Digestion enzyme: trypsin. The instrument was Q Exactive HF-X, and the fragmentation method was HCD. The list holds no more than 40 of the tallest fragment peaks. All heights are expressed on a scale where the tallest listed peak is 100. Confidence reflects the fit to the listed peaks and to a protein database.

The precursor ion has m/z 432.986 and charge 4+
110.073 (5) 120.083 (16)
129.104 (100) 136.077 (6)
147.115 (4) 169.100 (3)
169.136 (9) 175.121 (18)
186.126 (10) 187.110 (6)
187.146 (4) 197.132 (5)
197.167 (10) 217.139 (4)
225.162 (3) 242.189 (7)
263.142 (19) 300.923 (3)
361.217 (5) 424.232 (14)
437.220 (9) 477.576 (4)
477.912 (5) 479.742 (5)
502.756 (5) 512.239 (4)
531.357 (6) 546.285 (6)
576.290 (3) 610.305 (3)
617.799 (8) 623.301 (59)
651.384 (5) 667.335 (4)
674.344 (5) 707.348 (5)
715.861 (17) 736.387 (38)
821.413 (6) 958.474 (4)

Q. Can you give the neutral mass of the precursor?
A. 1727.915 Da; that is (m/z − 1.00728) times 4.

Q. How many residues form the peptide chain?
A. 14 residues.

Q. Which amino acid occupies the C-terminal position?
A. The residue is arginine (R).

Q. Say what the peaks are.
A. 175.121 = y(1), 546.285 = y(4), 674.344 = y(5), 821.413 = y(6), 958.474 = y(7), 479.742 = y(7)²⁺, 617.799 = y(9)²⁺, 667.335 = y(10)²⁺, 715.861 = y(11)²⁺, 477.576 = y(11)³⁺, 707.348 = y(11)-NH3²⁺, 610.305 = int. PVFEH, 110.073 = Imm-H, 120.083 = Imm-F, 477.912 = y(11)³⁺+i

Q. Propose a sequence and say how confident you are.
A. IGKPVFEHFQGQWR, firm, 99%